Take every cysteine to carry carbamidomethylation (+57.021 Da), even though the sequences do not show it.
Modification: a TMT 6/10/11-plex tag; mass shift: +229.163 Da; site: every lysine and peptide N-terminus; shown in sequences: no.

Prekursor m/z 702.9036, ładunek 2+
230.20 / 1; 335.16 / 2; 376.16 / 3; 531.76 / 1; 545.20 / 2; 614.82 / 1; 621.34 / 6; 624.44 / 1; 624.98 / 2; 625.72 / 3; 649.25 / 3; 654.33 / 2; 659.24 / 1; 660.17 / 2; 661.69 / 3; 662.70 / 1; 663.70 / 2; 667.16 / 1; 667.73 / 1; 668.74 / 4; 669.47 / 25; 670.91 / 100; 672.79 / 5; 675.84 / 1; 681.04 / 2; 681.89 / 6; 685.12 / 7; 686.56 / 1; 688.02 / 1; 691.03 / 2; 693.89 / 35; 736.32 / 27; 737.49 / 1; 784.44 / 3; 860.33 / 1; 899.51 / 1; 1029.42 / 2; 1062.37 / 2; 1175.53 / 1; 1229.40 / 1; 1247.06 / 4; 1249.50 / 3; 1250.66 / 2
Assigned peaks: 376.16 y1, 621.34 b3, 669.47 y3, 693.89 precursor-H2O(2+), 736.32 b4, 737.49 b4 13C, 784.44 y4
Top hit: IYDDHRK
Certainty: almost certain
Formula: C57[13C]8H103N15[15N]2O17
Monoisotopic mass: 1403.7927 Da
Error: -0.0 ppm
Intensity explained: 36%
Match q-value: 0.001
Measured neutral mass: 1403.793 Da

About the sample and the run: Taxon: Mus musculus. Cleavage enzyme: trypsin. Note that the data were acquired on Orbitrap Eclipse with CID fragmentation. Fragment tolerance: 0.5 m/z.